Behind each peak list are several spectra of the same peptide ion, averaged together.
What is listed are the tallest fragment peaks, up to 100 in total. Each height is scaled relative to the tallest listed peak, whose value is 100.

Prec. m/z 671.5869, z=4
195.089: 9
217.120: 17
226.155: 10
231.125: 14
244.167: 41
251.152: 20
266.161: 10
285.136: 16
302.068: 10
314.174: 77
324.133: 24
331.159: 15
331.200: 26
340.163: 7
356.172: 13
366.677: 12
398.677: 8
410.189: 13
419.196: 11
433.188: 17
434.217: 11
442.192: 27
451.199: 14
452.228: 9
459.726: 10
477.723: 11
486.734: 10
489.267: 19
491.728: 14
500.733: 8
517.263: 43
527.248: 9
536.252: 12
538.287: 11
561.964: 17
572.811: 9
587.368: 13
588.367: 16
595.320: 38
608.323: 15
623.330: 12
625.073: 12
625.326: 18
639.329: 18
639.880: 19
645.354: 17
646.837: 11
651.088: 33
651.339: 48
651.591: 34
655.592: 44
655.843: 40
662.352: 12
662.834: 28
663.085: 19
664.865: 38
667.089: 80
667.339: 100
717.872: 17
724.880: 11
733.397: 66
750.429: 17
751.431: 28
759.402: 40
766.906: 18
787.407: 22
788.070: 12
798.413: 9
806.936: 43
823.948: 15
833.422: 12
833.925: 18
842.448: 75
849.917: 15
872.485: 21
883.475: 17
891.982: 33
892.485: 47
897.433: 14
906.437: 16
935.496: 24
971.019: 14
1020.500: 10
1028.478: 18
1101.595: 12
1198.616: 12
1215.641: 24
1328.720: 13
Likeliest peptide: EGHKGSM[Oxidation]ASVAFHLNTQLNKGESPK [secure]
Modifications: oxidation on M7
Chemical formula: C114H183N35O38S
Calculated mass: 2682.3184 Da
Explained intensity: 69%
Cleavages seen: 19 of 24
Peaks accounted for:
internal GH	195.089
y2-H2O	226.155
y2	244.167
internal HL	251.152
internal HK	266.161
internal FH	285.136
y3-NH3	314.174
b3	324.133
y3	331.200
internal AFH	356.172
b8-H2O²⁺	398.677
b4-H2O	434.217
b9-H2O²⁺	442.192
b9²⁺	451.199
b4	452.228
y13³⁺	489.267
b10-H2O²⁺	491.728
b10²⁺	500.733
y5	517.263
b11-H2O²⁺	527.248
b11²⁺	536.252
y14³⁺	538.287
y15³⁺	561.964
y11²⁺	608.323
y23⁴⁺	625.073
y23⁴⁺ 13C	625.326
y24⁴⁺	639.329
y6	645.354
parent-CH4SO⁴⁺	655.592
parent-CH4SO⁴⁺ 13C	655.843
y12²⁺	664.865
parent-H2O⁴⁺	667.089
parent-NH3⁴⁺	667.339
y13-NH3²⁺	724.880
y13²⁺	733.397
y7	759.402
y22³⁺	787.407
y14-NH3²⁺	798.413
y14²⁺	806.936
y15-NH3²⁺	833.925
y15²⁺	842.448
y8	872.485
y16-NH3²⁺	883.475
y16²⁺	891.982
y16²⁺ 13C	892.485
b17-H2O²⁺	897.433
b17²⁺	906.437
y17²⁺	935.496
y18²⁺	971.019
y10	1101.595
y11-NH3	1198.616
y11	1215.641
y12	1328.720

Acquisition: organism=Escherichia coli. The technique used to fragment the peptides was HCD.